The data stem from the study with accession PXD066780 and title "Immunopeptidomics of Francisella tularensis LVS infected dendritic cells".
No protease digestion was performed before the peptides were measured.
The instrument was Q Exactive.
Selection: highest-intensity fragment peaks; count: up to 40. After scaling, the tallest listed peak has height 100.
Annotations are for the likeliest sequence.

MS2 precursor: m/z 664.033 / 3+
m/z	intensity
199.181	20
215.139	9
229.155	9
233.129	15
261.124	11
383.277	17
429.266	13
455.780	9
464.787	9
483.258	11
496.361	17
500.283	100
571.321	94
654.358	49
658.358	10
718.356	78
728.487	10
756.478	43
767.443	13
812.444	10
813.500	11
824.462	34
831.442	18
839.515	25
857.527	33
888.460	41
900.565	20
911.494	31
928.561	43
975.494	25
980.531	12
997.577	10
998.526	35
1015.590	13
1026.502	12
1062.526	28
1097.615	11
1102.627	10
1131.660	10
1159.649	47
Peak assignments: 500.283: y4 | 571.321: y5 | 718.356: y6 | 831.442: y7 | 888.460: y8 | 975.494: y9 | 1062.526: y10 | 383.277: b3 | 496.361: b4 | 756.478: b6 | 857.527: b7 | 429.266: b7^2 | 928.561: b8 | 464.787: b8^2 | 1015.590: b9 | 1102.627: b10 | 1159.649: b11 | 483.258: y4-NH3 | 654.358: y6-CH4SO | 767.443: y7-CH4SO | 824.462: y8-CH4SO | 911.494: y9-CH4SO | 998.526: y10-CH4SO | 839.515: b7-H2O | 455.780: b8-H2O^2 | 997.577: b9-H2O | 199.181: a2 | 728.487: a6 | 900.565: a8 | 1131.660: a11 | 658.358: p-NH3^3 | 233.129: internal PY-CO | 261.124: internal PY
Leading candidate: LIRLPYTASSGLM[Oxidation]APREV
P(correct): 99%
Competing matches: nothing close
Mods: oxidation on M13
Molecular formula: C88H148N24O26S
Cleavages seen: 11 of 17
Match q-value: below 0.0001
Observed mass: 1989.077 Da